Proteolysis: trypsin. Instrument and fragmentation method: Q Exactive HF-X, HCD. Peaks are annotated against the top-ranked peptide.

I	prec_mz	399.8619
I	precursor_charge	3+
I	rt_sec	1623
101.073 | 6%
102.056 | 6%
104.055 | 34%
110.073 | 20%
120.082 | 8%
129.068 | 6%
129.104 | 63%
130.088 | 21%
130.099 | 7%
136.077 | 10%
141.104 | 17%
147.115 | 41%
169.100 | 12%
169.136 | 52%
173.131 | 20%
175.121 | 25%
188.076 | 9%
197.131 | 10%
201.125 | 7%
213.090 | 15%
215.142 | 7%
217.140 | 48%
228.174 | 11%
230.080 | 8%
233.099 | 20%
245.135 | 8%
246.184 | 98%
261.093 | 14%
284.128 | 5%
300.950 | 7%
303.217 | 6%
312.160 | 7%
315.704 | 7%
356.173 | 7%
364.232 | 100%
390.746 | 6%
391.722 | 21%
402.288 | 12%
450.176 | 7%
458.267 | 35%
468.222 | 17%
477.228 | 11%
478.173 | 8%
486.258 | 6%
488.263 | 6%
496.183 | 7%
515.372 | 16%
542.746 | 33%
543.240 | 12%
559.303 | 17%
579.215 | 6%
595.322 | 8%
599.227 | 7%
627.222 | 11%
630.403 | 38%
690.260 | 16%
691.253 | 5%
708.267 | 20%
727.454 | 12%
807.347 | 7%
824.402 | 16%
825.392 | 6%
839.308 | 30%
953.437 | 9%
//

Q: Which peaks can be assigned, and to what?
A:
102.056  immonium E
104.055  immonium M
110.073  immonium H
129.104  y1-H2O
130.088  y1-NH3
147.115  y1
217.140  a2
228.174  y2-H2O
245.135  b2
246.184  y2
312.160  internal-PDV
356.173  b3-H2O
458.267  y4
468.222  y8-H2O²⁺
477.228  y8²⁺
496.183  internal-ENDH
542.746  y9²⁺
595.322  y5
824.402  y7
953.437  y8

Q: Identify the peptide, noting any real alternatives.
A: IMENDHPDVK
Probability: 99%
Runners-up: none close

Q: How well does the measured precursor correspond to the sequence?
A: m/z calculated: 399.8571. Resulting error: +11.9 ppm.

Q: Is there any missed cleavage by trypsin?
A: Missed cleavages: none.

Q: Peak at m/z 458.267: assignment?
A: The ion y4 accounts for m/z 458.267: the last 4 residues (PDVK), charge 1+.

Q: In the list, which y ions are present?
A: y1, y2, y4, y5, y7, y8 and y9.